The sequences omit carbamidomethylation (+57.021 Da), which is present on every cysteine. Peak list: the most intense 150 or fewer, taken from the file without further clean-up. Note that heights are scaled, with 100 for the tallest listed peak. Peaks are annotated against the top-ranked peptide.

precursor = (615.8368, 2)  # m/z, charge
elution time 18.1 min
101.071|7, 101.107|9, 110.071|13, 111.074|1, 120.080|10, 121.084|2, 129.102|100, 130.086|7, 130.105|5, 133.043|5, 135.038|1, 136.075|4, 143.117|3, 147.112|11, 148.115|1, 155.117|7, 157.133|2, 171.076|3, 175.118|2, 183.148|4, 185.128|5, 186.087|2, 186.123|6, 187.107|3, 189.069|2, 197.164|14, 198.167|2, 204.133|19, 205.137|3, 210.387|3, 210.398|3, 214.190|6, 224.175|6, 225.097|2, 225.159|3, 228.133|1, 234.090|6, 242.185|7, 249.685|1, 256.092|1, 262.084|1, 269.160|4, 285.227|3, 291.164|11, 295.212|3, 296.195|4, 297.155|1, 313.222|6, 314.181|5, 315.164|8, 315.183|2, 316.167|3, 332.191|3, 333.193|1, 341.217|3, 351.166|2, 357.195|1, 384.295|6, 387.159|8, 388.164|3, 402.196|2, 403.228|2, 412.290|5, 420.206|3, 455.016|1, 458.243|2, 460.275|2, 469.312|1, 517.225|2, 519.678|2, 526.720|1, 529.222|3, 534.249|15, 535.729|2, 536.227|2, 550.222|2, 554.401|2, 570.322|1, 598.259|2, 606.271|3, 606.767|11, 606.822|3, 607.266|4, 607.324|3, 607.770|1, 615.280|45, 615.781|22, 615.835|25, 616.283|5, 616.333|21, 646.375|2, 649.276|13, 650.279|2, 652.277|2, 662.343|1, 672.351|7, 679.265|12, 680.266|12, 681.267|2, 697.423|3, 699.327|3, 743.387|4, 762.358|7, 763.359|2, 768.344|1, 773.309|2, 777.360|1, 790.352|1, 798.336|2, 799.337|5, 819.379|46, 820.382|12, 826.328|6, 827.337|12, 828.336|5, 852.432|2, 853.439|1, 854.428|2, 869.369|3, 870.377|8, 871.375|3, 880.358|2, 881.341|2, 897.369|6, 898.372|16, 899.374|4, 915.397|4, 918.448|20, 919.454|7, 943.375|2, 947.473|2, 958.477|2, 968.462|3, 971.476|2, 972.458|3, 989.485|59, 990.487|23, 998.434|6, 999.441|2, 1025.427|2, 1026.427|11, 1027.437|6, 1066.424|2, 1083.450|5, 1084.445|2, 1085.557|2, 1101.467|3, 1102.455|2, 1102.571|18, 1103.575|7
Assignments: 147.11 y1 +K | 204.13 y2 +G | 291.16 y3 +S | 420.21 y4 +E | 534.25 y5 +N | 649.28 y6 +D | 762.36 y7 +I | 819.38 y8 +G | 918.45 y9 +V | 989.49 y10 +A | 1102.57 y11 +I | 242.19 b2 +KI | 313.22 b3 +A | 412.29 b4 +V | 469.31 b5 +G | 697.42 b7 +ID | 129.10 y1-18 | 130.09 y1-17 | 186.12 y2-18 | 187.11 y2-17 | 402.20 y4-18 | 517.23 y5-17 | 971.48 y10-18 | 972.46 y10-17 | 224.18 b2-18 | 225.16 b2-17 | 295.21 b3-18 | 296.20 b3-17 | 101.11 a1 | 214.19 a2 | 285.23 a3 | 384.30 a4 | 607.32 prec-17^2 | 615.84 prec^2 | 157.13 int. IA-28 | 185.13 int. IA | 228.13 int. AVG | 341.22 int. IAVG | 130.11 y1-18 M+1 | 148.12 y1 M+1 | 205.14 y2 M+1 | 616.33 prec^2 M+1 | 650.28 y6 M+1 | 763.36 y7 M+1 | 820.38 y8 M+1 | 919.45 y9 M+1 | 990.49 y10 M+1 | 1103.58 y11 M+1
Candidate sequences:
#1 KIAVGIDNESGK	99%
PTMs: none
Formula: C52H91N15O19
Monoisotopic mass: 1229.6616 Da
Mass error: -2.0 ppm
Explained intensity: 55%
Bonds covered: 11 of 11
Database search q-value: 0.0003
From protein: DELTA-actitoxin-Afr1a (B9W5G6)
Stretches of unproven order: none
Likely co-fragmented peptide: RDDYEFAQGK (2+, m/z 614.78): 332.19 y3 | 387.16 b3 | 403.23 y4 | 550.22 b4 | 679.27 b5 | 826.33 b6 | 897.37 b7 | 1025.43 b8

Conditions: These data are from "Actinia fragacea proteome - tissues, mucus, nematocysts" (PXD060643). Origin (species): Actinia fragacea. Conditions of this sample: extract: SDT buffer protein extract, trypsin digest. Proteolysis was carried out with trypsin. Mass spectrometer: Q Exactive HF.